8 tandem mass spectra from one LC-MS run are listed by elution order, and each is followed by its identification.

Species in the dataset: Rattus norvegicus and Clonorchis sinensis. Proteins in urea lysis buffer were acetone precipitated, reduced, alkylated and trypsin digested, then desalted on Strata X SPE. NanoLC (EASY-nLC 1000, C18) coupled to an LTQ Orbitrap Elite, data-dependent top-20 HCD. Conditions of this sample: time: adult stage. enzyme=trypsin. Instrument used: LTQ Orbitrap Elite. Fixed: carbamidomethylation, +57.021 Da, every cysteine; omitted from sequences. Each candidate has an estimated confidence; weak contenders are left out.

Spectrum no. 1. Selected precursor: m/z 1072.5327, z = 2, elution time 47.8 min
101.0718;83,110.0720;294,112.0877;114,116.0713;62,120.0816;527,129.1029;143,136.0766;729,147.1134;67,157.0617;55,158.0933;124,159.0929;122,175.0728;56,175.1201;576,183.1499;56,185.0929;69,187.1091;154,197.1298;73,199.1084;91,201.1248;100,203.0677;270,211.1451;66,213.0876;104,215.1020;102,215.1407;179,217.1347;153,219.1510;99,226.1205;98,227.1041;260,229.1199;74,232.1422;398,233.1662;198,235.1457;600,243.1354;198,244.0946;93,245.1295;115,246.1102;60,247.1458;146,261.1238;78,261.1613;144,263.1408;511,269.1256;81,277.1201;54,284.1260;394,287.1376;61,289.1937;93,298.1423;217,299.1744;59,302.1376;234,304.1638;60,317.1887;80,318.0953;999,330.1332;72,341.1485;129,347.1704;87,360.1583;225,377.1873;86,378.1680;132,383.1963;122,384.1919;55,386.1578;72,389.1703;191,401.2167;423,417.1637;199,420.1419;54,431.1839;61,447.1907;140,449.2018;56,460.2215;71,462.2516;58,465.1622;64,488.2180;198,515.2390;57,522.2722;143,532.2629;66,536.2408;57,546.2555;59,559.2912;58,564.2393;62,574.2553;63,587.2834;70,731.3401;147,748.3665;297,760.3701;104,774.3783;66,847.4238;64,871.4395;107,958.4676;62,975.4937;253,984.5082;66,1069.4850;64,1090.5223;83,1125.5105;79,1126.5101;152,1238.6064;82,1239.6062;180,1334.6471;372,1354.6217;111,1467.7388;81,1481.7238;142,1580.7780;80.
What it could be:
1) VYVDSVFPFDQVPEAFER	0.98
Elemental formula: C101H142N22O30 | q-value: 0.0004
Identified fragments:
ion	m/z
immonium Q	101.0718
immonium R-NH3	112.0877
immonium F	120.0816
immonium Y	136.0766
y1-NH3	158.0933
y1	175.1201
a2	235.1457
b2-H2O	245.1295
b2	263.1408
VDS-H2O internal	284.1260
y2-NH3	287.1376
PEA internal	298.1423
VDS internal	302.1376
y2	304.1638
PFD internal	360.1583
YVD internal	378.1680
PFDQ internal	488.2180
y4	522.2722
b5-H2O	546.2555
PEAFE internal	574.2553
PFDQV internal	587.2834
y6-NH3	731.3401
y6	748.3665
y8-NH3	958.4676
y8	975.4937
y9	1090.5223
y11	1334.6471
y12	1481.7238
y13	1580.7780

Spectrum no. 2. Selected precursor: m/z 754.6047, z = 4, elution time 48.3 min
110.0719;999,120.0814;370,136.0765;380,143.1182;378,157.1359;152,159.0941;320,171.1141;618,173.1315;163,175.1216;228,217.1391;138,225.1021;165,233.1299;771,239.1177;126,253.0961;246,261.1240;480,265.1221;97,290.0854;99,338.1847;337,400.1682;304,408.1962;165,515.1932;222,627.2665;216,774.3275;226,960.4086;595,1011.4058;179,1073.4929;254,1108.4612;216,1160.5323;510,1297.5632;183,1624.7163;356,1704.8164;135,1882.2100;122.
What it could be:
1) VAIPYFWDHFDPETHSIWFCEYR	0.90
Elemental formula: C145H187N33O37S | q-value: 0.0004
Identified fragments:
ion	m/z
immonium H	110.0719
immonium F	120.0814
immonium Y	136.0765
a2	143.1182
immonium W	159.0941
b2	171.1141
y1	175.1216
PY-CO internal	233.1299
TH internal	239.1177
DH internal	253.0961
PY internal	261.1240
y2	338.1847
PYF internal	408.1962
DHFD internal	515.1932
y4	627.2665
y5	774.3275
y6	960.4086
y7	1073.4929
y8	1160.5323
y9	1297.5632
y12	1624.7163

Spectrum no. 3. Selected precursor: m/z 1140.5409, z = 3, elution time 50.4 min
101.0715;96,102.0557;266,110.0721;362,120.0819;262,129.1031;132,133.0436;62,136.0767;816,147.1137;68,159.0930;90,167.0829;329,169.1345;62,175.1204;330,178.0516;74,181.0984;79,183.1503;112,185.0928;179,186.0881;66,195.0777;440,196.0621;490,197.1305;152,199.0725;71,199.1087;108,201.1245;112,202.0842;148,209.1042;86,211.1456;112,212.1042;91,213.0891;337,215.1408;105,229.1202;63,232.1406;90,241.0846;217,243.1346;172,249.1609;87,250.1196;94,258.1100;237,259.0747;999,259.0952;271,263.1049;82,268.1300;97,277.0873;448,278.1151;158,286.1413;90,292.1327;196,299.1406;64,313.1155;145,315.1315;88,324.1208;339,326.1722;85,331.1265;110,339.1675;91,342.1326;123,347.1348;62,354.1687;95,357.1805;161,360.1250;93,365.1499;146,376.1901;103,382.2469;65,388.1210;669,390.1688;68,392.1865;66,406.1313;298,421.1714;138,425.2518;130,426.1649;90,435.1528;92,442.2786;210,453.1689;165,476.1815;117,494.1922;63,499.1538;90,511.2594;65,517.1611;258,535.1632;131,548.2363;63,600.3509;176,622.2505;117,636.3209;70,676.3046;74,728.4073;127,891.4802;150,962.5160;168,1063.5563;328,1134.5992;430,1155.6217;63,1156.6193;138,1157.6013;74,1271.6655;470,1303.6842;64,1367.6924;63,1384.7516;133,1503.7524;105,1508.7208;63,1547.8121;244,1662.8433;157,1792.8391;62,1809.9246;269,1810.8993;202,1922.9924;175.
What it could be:
1) EM(ox)EEIESNYQEVIFDYLHATAYQGTPLGR	0.99
Elemental formula: C151H223N37O52S | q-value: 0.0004
Identified fragments:
ion	m/z
immonium Q	101.0715
a1	102.0557
immonium H	110.0721
immonium F	120.0819
immonium Y	136.0767
y1	175.1204
TP-H2O internal	181.0984
PL-CO internal	183.1503
QG internal	186.0881
TP internal	199.1087
EV-CO internal	201.1245
SN internal	202.0842
HA internal	209.1042
PL internal	211.1456
b2-CH4SO	213.0891
EI-CO internal	215.1408
EV internal	229.1202
y2	232.1406
EE-H2O internal	241.0846
EI internal	243.1346
NY-CO internal	250.1196
QE internal	258.1100
b2-H2O	259.0747
EE internal	259.0952
FD internal	263.1049
b2	277.0873
NY internal	278.1151
YQ internal	292.1327
ESN-H2O internal	313.1155
ESN internal	331.1265
QEV-H2O internal	339.1675
b3-CH4SO	342.1326
QEV internal	357.1805
SNY internal	365.1499
IFD internal	376.1901
b3-H2O	388.1210
DYL internal	392.1865
b3	406.1313
y4-NH3	425.2518
y4	442.2786
ESNY internal	494.1922
b4-H2O	517.1611
b4	535.1632
y6	600.3509
y12^2	636.3209
y7	728.4073
y8	891.4802
y9	962.5160
y10	1063.5563
y11	1134.5992
y12	1271.6655
y13-NH3	1367.6924
y13	1384.7516
y14	1547.8121
y15	1662.8433
y16-NH3	1792.8391
y16	1809.9246
y17	1922.9924

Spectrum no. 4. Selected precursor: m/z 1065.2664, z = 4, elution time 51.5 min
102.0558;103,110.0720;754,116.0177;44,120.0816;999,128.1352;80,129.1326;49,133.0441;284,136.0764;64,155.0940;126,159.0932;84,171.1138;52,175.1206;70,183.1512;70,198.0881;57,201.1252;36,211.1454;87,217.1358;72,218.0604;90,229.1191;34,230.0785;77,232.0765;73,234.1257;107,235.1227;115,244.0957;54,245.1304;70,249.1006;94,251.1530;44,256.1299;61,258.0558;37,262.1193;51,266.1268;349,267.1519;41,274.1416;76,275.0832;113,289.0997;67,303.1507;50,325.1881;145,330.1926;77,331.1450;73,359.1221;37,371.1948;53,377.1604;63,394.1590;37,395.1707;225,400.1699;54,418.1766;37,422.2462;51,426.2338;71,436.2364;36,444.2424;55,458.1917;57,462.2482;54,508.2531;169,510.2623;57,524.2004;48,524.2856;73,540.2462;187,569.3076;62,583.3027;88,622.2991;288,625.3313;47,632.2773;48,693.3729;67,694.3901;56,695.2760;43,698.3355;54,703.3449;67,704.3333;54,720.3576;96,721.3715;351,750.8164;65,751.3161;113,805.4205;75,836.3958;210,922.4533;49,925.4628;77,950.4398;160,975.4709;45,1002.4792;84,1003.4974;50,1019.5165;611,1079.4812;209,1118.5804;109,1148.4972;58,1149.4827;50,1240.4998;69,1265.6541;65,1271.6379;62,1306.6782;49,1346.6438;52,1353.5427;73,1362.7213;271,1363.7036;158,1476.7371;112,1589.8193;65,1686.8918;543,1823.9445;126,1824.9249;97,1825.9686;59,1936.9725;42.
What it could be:
1) HQELNVDNECNFFACGISSVIHPLNPFVPTTHFNFR	0.99
Elemental formula: C191H277N53O55S2 | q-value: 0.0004
Identified fragments:
ion	m/z
immonium E	102.0558
immonium H	110.0720
immonium F	120.0816
immonium C(cam)	133.0441
GI internal	171.1138
y1	175.1206
PL-CO internal	183.1512
b3^2	198.0881
IS internal	201.1252
PL internal	211.1454
PF-CO internal	217.1358
CG internal	218.0604
DN internal	230.0785
AC internal	232.0765
NF-CO internal	234.1257
HP internal	235.1227
NE internal	244.0957
PF internal	245.1304
b2-NH3	249.1006
IH internal	251.1530
SSV-H2O internal	256.1299
NF internal	262.1193
b2	266.1268
SSV internal	274.1416
CN internal	275.0832
ACG internal	289.0997
PLN internal	325.1881
CGI internal	331.1450
DNE internal	359.1221
QEL internal	371.1948
b3-H2O	377.1604
b3	395.1707
CGIS internal	418.1766
PLNP internal	422.2462
y3	436.2364
VDNE internal	458.1917
HPLN internal	462.2482
b4	508.2531
y8^2	510.2623
b9^2	540.2462
y4	583.3027
b5	622.2991
a6	693.3729
PTTHFN internal	698.3355
b6-NH3	704.3333
y5	720.3576
b6	721.3715
b12^2	750.8164
b12^2 isotope	751.3161
b7	836.3958
y7	922.4533
b8	950.4398
y8-NH3	1002.4792
y8	1019.5165
b9	1079.4812
y9	1118.5804
y10	1265.6541
b11	1353.5427
y11	1362.7213
y12	1476.7371
y13	1589.8193
y14	1686.8918
y15	1823.9445

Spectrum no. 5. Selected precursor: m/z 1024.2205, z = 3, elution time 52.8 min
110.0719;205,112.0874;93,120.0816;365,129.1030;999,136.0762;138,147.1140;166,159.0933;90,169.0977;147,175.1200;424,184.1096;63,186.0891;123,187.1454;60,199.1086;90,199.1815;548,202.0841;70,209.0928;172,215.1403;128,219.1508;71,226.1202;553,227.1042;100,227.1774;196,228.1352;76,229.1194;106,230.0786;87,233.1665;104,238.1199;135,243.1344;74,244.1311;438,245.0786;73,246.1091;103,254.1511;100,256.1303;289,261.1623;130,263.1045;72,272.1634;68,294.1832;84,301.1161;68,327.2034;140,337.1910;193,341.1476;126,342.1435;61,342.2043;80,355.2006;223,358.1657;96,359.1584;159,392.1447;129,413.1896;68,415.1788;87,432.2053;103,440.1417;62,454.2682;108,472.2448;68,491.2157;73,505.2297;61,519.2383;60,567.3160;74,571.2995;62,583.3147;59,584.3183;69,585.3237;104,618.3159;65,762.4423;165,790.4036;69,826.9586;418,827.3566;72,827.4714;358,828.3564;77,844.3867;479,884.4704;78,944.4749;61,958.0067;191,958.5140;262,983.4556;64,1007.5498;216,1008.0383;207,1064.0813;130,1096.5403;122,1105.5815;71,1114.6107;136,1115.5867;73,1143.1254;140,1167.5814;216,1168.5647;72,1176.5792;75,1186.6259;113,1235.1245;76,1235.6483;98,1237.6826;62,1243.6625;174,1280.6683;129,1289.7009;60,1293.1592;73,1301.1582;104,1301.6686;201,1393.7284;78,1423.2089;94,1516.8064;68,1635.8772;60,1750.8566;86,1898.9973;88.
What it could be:
1) LIDKDNSGTIVFDELLLALRPPMSPCR	0.99
Elemental formula: C135H224N36O41S2 | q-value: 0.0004 | Protein's organism: Clonorchis sinensis
Identified fragments:
ion	m/z
immonium R-NH3	112.0874
immonium F	120.0816
y1	175.1200
a2	199.1815
b2	227.1774
SGT internal	246.1091
GTI-H2O internal	254.1511
GTI internal	272.1634
b3	342.2043
DEL internal	358.1657
DKD internal	359.1584
FDE internal	392.1447
PPMS internal	413.1896
y3-NH3	415.1788
y3	432.2053
IDKD internal	472.2448
VFDE internal	491.2157
FDEL internal	505.2297
y4	519.2383
b5-H2O	567.3160
b5	585.3237
y13^2	762.4423
y14^2	826.9586
y7-NH3	827.3566
y7-NH3 isotope	828.3564
y7	844.3867
y15^2	884.4704
b9	944.4749
y16^2	958.0067
y16^2 isotope	958.5140
y8-NH3	983.4556
y17^2	1007.5498
y18^2	1064.0813
y9-NH3	1096.5403
y19^2	1114.6107
y20^2	1143.1254
y10-NH3	1167.5814
y21^2	1186.6259
y22^2	1243.6625
y11-NH3	1280.6683
y23^2	1301.1582
y23^2 isotope	1301.6686
y14-NH3	1635.8772

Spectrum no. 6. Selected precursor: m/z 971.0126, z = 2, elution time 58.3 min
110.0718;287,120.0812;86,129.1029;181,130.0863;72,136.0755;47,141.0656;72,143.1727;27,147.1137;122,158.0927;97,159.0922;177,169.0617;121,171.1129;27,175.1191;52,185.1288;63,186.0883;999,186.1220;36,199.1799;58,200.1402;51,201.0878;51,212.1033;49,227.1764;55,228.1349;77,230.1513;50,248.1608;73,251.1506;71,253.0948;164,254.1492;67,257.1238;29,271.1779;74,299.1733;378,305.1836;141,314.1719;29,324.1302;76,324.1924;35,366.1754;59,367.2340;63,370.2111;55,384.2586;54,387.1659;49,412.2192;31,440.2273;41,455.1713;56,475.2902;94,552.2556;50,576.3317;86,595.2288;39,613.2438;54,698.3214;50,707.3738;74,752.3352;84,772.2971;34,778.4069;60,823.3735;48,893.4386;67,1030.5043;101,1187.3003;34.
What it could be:
1) ANLLAEWLHDAMTGLGTK	0.99
Elemental formula: C86H137N23O26S | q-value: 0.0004
Identified fragments:
ion	m/z
immonium H	110.0718
y1-H2O	129.1029
y1-NH3	130.0863
y1	147.1137
a2	158.0927
immonium W	159.0922
b2-NH3	169.0617
GL internal	171.1129
LA internal	185.1288
b2	186.0883
LL-CO internal	199.1799
NL-CO internal	200.1402
AE internal	201.0878
LL internal	227.1764
NL internal	228.1349
y2-H2O	230.1513
y2	248.1608
LH internal	251.1506
HD internal	253.0948
a3	271.1779
b3	299.1733
y3	305.1836
LAE internal	314.1719
HDA internal	324.1302
AEW internal	387.1659
HDAM internal	455.1713
y5	475.2902
WLHD internal	552.2556
y7	707.3738
y9	893.4386
y10	1030.5043

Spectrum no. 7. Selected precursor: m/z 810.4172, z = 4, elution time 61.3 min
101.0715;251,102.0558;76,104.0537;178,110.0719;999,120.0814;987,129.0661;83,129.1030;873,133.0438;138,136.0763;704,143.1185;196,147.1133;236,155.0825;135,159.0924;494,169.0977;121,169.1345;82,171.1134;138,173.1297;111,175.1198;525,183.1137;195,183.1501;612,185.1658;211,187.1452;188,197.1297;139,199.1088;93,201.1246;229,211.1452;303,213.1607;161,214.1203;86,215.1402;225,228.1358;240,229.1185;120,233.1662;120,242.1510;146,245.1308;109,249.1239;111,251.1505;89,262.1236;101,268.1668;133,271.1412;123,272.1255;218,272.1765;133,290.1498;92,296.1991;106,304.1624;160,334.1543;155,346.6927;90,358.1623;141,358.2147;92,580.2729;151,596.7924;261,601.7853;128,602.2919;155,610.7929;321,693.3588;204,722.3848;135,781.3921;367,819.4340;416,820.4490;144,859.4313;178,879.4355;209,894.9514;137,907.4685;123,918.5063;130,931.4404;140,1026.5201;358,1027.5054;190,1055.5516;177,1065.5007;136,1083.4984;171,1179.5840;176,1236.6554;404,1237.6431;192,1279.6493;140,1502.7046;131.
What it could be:
1) LMNHCLAVGSHILDVGAITPIFWLFEER	0.90
Elemental formula: C149H228N38O39S2 | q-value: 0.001
Identified fragments:
ion	m/z
immonium E	102.0558
immonium M	104.0537
immonium H	110.0719
immonium F	120.0814
immonium C(cam)	133.0438
immonium W	159.0924
y1	175.1198
AVG internal	228.1358
GAI internal	242.1510
b2	245.1308
DVG internal	272.1255
y2	304.1624
PIF internal	358.2147
y4	580.2729
b11-H2O^2	601.7853
b11-H2O^2 isotope	602.2919
b11^2	610.7929
y5	693.3588
b14^2	781.3921
b16^2	859.4313
y6	879.4355
b17^2	894.9514
y7	1026.5201
b10-H2O	1065.5007
b10	1083.4984
y9	1236.6554

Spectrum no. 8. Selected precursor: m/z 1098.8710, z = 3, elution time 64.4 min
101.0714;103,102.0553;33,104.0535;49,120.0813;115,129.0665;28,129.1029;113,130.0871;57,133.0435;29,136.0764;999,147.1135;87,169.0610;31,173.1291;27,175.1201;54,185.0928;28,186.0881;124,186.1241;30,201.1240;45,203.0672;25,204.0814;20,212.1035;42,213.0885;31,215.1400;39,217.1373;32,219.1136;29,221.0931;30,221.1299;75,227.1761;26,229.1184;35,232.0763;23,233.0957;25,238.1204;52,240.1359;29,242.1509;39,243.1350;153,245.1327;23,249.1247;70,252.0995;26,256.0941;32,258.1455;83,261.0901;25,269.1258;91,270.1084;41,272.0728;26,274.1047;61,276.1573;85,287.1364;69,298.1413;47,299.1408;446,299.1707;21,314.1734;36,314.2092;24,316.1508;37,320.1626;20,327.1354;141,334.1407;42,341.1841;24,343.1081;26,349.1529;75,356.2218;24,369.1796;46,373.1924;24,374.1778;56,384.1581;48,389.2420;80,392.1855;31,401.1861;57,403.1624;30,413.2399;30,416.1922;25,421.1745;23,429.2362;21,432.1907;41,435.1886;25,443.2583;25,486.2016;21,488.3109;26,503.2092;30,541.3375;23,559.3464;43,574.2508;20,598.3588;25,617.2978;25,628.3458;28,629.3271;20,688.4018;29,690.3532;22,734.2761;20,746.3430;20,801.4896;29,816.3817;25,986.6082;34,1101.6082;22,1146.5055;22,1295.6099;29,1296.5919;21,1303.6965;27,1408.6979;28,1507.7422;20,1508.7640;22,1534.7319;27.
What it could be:
1) YYGQTFADSILEMLQCASDDGKLEAVLEK	0.90
Elemental formula: C144H224N34O50S2 | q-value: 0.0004 | Protein's organism: Clonorchis sinensis
Identified fragments:
ion	m/z
immonium Q	101.0714
immonium E	102.0553
immonium M	104.0535
immonium F	120.0813
y1-H2O	129.1029
y1-NH3	130.0871
immonium C(cam)	133.0435
immonium Y	136.0764
y1	147.1135
SI-CO internal	173.1291
GQ internal	186.0881
GK internal	186.1241
SI internal	201.1240
DS internal	203.0672
CA-CO internal	204.0814
LE-CO internal	215.1400
ML-CO internal	217.1373
FA internal	219.1136
YG internal	221.0931
TF-CO internal	221.1299
IL internal	227.1761
CA internal	232.0763
EM-CO internal	233.0957
LQ internal	242.1509
LE internal	243.1350
ML internal	245.1327
TF internal	249.1247
ADS-H2O internal	256.0941
y2-H2O	258.1455
EM internal	261.0901
GQT-H2O internal	269.1258
ADS internal	274.1047
y2	276.1573
GQT internal	287.1364
DSI-H2O internal	298.1413
a2	299.1408
LEA internal	314.1734
SIL internal	314.2092
DSI internal	316.1508
TFA internal	320.1626
b2	327.1354
FAD internal	334.1407
YGQ internal	349.1529
ILE internal	356.2218
MLQ internal	373.1924
LEM internal	374.1778
b3	384.1581
y3	389.2420
LEAV internal	413.2399
FADS internal	421.1745
DSIL internal	429.2362
TFAD internal	435.1886
y4	488.3109
y5-H2O	541.3375
y5	559.3464
y10	1101.6082
b10	1146.5055
y12	1303.6965
y14	1534.7319